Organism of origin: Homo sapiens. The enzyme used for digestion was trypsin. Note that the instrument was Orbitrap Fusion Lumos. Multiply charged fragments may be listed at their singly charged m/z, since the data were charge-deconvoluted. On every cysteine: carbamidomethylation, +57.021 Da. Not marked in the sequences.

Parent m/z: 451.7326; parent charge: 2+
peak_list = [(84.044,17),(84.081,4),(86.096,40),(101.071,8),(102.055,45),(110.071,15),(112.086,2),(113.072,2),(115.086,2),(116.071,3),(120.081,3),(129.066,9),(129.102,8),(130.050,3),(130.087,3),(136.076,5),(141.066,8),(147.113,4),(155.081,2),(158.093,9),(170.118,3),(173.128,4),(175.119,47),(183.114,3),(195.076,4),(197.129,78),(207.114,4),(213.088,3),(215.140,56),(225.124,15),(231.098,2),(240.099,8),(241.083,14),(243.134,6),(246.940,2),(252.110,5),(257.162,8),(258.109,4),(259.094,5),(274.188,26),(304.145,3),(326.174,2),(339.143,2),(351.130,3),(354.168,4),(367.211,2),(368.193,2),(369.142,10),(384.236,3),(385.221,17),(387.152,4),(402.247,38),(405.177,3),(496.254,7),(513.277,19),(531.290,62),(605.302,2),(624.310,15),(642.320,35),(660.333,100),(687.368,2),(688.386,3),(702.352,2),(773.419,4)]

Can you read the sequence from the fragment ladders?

The precursor m/z of 451.7326 at charge 2+ translates to a neutral mass of 901.451 Da.

y series (read from the C-terminus; start 19.018, water plus a proton):
y1 175.119: +156.101 = R
y2 274.188: +99.069 = V
y3 402.247: +128.059 = Q
y4 531.290: +129.043 = E
y5 660.333: +129.043 = E
y6 773.419: +113.086 = L/I
MH+ minus the last y ion: 129.04 = E

Result: ELEEQVR, 901.451 Da (calculated). Caveat: nothing in these steps tells L from I.

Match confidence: confident, 99%
Marked peaks: y1 at 175.119; y2 at 274.188; y3 at 402.247; y4 at 531.290; y5 at 660.333; y6 at 773.419; b2 at 243.134; y1-NH3 at 158.093; y2-NH3 at 257.162; y3-H2O at 384.236; y3-NH3 at 385.221; y4-H2O at 513.277; y5-H2O at 642.320; b2-H2O at 225.124; b3-H2O at 354.168; a1 at 102.055; a2 at 215.140; internal EE-CO at 231.098; internal EQ-H2O at 240.099; internal EE-H2O at 241.083; internal EQ at 258.109; internal EE at 259.094; internal EEQ-H2O at 369.142; internal EEQ at 387.152; immonium E-H2O at 84.044; immonium L/I at 86.096; immonium Q at 101.071; immonium R-NH3 at 112.086